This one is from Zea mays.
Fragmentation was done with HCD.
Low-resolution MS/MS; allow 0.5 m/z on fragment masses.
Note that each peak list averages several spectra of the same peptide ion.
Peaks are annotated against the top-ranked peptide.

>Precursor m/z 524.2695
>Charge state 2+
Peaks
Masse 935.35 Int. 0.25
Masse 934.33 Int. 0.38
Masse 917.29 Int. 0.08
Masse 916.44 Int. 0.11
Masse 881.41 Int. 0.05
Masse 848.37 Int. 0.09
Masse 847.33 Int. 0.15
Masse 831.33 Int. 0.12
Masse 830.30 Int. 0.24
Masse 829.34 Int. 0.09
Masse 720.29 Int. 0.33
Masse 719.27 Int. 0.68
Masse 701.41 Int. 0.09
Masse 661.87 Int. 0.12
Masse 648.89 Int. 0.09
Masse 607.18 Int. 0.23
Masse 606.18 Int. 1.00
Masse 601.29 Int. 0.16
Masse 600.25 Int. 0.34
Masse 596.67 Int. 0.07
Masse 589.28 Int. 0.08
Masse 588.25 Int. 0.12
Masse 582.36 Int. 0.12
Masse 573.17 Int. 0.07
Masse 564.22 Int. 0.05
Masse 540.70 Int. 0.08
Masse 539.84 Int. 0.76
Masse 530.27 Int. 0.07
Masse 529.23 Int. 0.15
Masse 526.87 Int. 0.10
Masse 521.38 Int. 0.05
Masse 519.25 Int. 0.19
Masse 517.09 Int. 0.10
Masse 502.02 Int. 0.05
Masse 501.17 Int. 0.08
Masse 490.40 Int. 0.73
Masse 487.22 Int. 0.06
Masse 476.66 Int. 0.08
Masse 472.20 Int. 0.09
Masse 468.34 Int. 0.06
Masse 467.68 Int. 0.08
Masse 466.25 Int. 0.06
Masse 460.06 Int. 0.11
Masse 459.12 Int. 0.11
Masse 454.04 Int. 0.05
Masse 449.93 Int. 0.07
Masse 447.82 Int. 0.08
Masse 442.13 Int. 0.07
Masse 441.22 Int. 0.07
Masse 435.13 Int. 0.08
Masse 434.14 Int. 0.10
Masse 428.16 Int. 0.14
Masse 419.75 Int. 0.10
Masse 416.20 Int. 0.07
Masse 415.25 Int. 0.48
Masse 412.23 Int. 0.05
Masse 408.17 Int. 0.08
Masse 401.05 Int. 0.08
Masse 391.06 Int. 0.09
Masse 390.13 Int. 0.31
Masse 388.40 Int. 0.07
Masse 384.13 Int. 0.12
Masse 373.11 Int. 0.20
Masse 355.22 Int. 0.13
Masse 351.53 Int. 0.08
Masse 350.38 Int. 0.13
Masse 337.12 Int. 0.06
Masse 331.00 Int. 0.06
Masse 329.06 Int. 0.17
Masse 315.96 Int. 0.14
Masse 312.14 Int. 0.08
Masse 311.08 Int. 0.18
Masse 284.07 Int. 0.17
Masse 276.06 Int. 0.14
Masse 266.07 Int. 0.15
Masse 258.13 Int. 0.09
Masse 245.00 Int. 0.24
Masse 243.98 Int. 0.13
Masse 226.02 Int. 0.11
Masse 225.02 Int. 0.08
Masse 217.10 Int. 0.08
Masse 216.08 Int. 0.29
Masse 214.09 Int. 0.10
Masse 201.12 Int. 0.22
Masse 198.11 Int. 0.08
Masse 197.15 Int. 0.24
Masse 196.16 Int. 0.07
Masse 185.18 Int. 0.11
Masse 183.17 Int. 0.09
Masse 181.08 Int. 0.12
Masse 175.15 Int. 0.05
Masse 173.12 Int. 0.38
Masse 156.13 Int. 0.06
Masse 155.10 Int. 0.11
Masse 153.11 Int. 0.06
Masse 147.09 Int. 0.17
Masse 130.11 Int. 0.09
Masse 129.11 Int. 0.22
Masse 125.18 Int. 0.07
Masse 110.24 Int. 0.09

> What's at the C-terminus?
K, lysine.

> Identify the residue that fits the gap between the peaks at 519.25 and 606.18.
Gap 86.93: serine (S), residue mass 87.03.

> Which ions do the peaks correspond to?
147.09 = y1; 276.06 = y2; 390.13 = y3; 519.25 = y4; 606.18 = y5; 719.27 = y6; 847.33 = y7; 934.33 = y8; 467.68 = y8++; 201.12 = b2; 329.06 = b3; 529.23 = b5; 373.11 = y3-NH3; 829.34 = y7-H2O; 830.30 = y7-NH3; 415.25 = y7-H2O++; 311.08 = b3-H2O; 173.12 = a2; 391.06 = y3 iso1; 530.27 = b5 iso1; 607.18 = y5 iso1; 720.29 = y6 iso1; 831.33 = y7-NH3 iso1; 848.37 = y7 iso1; 935.35 = y8 iso1

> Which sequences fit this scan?
LSQISENEK
Confidence in the match: 0.99